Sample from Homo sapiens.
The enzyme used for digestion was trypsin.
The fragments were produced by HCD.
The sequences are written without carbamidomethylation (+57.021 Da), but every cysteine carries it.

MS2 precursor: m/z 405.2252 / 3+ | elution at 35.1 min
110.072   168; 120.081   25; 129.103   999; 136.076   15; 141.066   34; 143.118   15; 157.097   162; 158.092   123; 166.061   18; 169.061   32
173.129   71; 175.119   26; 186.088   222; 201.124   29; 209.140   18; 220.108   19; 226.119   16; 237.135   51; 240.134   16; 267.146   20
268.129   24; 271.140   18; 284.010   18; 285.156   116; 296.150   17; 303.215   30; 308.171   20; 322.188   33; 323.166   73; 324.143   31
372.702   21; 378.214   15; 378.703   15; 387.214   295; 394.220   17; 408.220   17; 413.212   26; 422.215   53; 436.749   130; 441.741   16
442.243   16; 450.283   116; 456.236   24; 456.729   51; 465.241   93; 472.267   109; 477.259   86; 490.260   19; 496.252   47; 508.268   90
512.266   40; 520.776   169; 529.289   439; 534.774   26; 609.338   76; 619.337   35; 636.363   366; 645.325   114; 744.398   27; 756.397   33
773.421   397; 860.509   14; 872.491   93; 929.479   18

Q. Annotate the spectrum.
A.
| m/z | ion |
|---|---|
| 303.215 | y2 +RK |
| 450.283 | y3 +F |
| 636.363 | y4 +W |
| 773.421 | y5 +H |
| 387.214 | y5++ |
| 872.491 | y6 +V |
| 436.749 | y6++ |
| 472.267 | y7++ +A |
| 529.289 | y8++ +N |
| 157.097 | b2 +GV |
| 271.140 | b3 +N |
| 619.337 | y4-NH3 |
| 756.397 | y5-NH3 |
| 378.703 | y5-NH3++ |
| 520.776 | y8-NH3++ |
| 129.103 | a2 |
| 158.092 | int. NA-CO |
| 186.088 | int. NA |
| 209.140 | int. VH-CO |
| 237.135 | int. VH |
| 285.156 | int. VNA |
| 296.150 | int. HW-CO |
| 308.171 | int. AVH |
| 324.143 | int. HW |
| 422.215 | int. NAVH |
| 490.260 | int. WFR |
| 110.072 | imm(H) |
| 120.081 | imm(F) |

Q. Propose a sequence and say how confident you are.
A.
1. GVNAVHWFRK: 0.99

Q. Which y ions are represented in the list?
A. y2, y3, y4, y5, y6, y7 and y8.